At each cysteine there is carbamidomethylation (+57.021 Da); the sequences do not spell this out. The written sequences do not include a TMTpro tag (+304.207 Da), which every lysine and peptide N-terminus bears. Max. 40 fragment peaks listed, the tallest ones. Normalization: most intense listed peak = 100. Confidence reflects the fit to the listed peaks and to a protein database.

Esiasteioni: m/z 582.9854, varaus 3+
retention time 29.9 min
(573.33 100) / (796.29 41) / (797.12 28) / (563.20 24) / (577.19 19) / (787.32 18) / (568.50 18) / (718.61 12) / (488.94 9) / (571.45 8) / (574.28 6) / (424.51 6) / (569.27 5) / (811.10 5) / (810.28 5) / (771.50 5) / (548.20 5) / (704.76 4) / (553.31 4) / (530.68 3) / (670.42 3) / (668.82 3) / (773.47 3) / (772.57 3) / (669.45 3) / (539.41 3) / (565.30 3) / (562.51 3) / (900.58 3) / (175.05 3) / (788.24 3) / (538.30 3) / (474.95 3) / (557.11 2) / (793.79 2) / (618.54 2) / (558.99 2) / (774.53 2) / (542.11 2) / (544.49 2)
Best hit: RGVTEETTTGVHR
Assignment confidence: 99%
Modified residues: only the fixed ones
Theoretical neutral mass: 1745.9345 Da
Precursor mass error: -0.1 ppm
Explained intensity: 22%
Backbone bonds with an ion: 5 of 12
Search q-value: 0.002
Protein: Adenosylhomocysteinase (ahcY, A0A5P2B588)
Observed mass: 1745.934 Da
Termini: one end was not made by the enzyme
Labelled peaks: y1 175.05 | y6 670.42 | y7 771.50 | y8 900.58 | b5(2+) 424.51 | b6(2+) 488.94 | b7(2+) 539.41 | b10(2+) 668.82 | b12(2+) 787.32 | b11(2+) or b4 718.61 | p-H2O(3+) 577.19

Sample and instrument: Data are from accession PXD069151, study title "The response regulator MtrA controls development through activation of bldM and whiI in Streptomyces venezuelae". organism=Streptomyces venezuelae. Conditions of this sample: strain: NRRL B-65442; material: mycelium from agar colonies; time: 5 days; mixed channels: wild type and mtrA deletion, each on MYM agar and R2YE agar; genome: NZ_CP018074.1. Digestion was done with trypsin. These are CID spectra acquired on Orbitrap Eclipse. Expect fragment mass errors of up to 0.5 m/z.